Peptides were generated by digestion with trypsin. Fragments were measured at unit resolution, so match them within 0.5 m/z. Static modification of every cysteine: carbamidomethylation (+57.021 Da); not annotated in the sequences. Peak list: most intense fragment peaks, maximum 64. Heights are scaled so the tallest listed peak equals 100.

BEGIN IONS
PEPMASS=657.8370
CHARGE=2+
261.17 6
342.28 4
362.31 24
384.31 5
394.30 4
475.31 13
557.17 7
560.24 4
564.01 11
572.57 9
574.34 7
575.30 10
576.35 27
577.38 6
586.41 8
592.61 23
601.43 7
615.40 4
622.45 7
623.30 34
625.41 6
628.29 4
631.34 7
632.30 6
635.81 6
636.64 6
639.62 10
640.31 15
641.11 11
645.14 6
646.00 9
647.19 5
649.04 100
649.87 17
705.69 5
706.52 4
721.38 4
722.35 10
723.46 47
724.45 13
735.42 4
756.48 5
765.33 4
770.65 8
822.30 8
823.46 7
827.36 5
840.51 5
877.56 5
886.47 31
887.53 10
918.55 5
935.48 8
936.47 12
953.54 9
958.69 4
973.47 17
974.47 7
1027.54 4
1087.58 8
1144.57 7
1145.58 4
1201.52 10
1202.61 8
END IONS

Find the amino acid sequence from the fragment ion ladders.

The precursor sits at m/z 657.8370 with charge 2+, so the neutral mass is 1313.659 Da.

y series, reading in from the C-terminus, initial value water plus a proton (19.018):
y2 261.17: +242.15 = maybe E + L/I, or K/Q + N; order not shown
y3 362.31: +101.14 = T
y4 475.31: +113.00 = L/I
y5 576.35: +101.04 = T
y6 723.46: +147.11 = F
y7 886.47: +163.01 = Y
y8 973.47: +87.00 = S
y9 1087.58: +114.11 = N
y10 1144.57: +56.99 = G
y11 1201.52: +56.95 = G
From: last y ion; to: whole peptide (MH+); difference: 113.15 = L/I

From the N-terminus, the b series, with one proton (1.007) as its origin:
b? 342.28: +341.27 = a stretch of undetermined residues
b? 840.51: +498.23 = a stretch of undetermined residues
b? 953.54: +113.03 = L/I
From: last b ion; to: whole peptide (MH+ - H2O); difference: 343.12 = a stretch of undetermined residues

So far the sequence reads LGGNSYFTLT[242.15], with masses in place of the unread parts. Each L may be isoleucine.

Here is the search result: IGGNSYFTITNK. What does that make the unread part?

The gap of 242.15 is NK, calculated 242.138.
Whole peptide: calculated 1313.662 Da, measured 1313.659.

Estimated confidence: 99%
Fragment ions:
261.17,y2
362.31,y3
475.31,y4
576.35,y5
723.46,y6
886.47,y7
973.47,y8
1087.58,y9
1144.57,y10
1201.52,y11
601.43,y11++
342.28,b4
840.51,b8
953.54,b9
564.01,y10-H2O++
574.34,b6-H2O
575.30,b6-NH3
721.38,b7-H2O
722.35,b7-NH3
822.30,b8-H2O
935.48,b9-H2O
936.47,b9-NH3
649.04,p-H2O++
577.38,y5 iso1
724.45,y6 iso1
887.53,y7 iso1
974.47,y8 iso1
1145.58,y10 iso1
1202.61,y11 iso1